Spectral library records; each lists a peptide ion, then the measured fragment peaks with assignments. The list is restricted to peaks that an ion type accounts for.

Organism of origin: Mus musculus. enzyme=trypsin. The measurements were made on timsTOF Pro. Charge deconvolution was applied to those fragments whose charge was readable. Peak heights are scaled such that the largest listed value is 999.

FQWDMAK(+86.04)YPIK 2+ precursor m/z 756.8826
259.107	18	b2-NH3
276.134	110	b2
357.250	18	y3
462.215	26	b3
520.311	60	y4
526.279	13	y8++
577.240	15	b4
779.331	24	b6
805.479	171	y6
936.521	18	y7
993.448	18	b7
1051.557	180	y8
1219.618	25	y9-H2O
1237.635	224	y9
1347.678	17	y10-H2O
1365.703	41	y10
1512.759	999	parent
Estimated confidence: 90%

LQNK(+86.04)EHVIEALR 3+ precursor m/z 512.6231
242.149	29	b2
483.769	14	y8++
488.282	36	y4
524.794	35	b8++
601.368	157	y5
638.861	25	y10-H2O++
700.439	38	y6
702.885	74	y11-H2O++
836.416	22	b6
837.486	42	y7
966.540	41	y8
1180.675	44	y9
1277.691	50	y10-NH3
1294.713	999	y10
1404.770	25	y11-H2O
1405.744	288	y11-NH3
1422.776	355	y11
Estimated confidence: 90%

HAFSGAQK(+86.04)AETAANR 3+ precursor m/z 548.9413
271.152	23	y2-H2O
322.162	30	y6-H2O++
343.173	23	y3-NH3
357.681	46	y7-H2O++
360.203	124	y3
431.237	138	y4
448.228	29	b8-H2O++
473.754	101	y8++
500.224	121	b5
532.284	339	y5
564.794	57	y10-NH3++
571.261	319	b6
598.788	22	b11-H2O++
634.304	44	b12-H2O++
644.308	36	y6-NH3
661.324	797	y6
671.331	27	a7
678.831	25	b13++
682.304	26	b7-NH3
699.322	587	b7
714.355	54	y7-H2O
732.365	999	y7
896.427	37	b8-NH3
913.454	671	b8
946.498	225	y8
956.501	38	a9
984.493	407	b9
1113.531	127	b10
1214.587	112	b11
Estimated confidence: 90%